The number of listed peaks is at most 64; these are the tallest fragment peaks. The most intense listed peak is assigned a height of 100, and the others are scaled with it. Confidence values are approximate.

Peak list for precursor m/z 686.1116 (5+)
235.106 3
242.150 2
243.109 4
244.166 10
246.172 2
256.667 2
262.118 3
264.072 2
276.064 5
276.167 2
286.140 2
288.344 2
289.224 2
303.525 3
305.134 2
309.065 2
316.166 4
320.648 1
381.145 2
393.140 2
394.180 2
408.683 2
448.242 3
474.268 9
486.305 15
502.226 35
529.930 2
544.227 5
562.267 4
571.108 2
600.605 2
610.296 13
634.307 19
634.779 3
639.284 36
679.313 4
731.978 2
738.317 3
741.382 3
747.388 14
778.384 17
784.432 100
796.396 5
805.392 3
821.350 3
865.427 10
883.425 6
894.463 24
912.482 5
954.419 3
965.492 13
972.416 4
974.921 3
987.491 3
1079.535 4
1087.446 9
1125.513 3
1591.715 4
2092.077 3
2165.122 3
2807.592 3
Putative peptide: RDTEHFADDPNRHDIEFDHNAFLGEETAK
Confidence: good
PTMs: none
Precursor error: -2.4 ppm
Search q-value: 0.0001
Protein match: Reticulocalbin-3 (A0A3Q0KPD3)
Residues: 31-59
Protein's organism: Schistosoma mansoni
Order not shown by the fragments: R1-E4, F6-D8, P10-H13, D14-E16, F17-H19, G24-E25, E26-K29
Annotation: b5 = 639.284, b4 = 502.226, y8 = 894.463, y6 = 634.307, y7 = 747.388, y9 = 965.492, b9 = 1087.446, b9 2+ = 544.227, y10 = 1079.535, b8 = 972.416, b13 = 1591.715, y4 = 448.242, b16 2+ = 974.921, b20 3+ = 821.350, b8-H2O = 954.419

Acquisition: Sample: Schistosoma mansoni. Sample details: material: esophageal fragment; time: adult, 45 days after mouse infection. Digested with trypsin.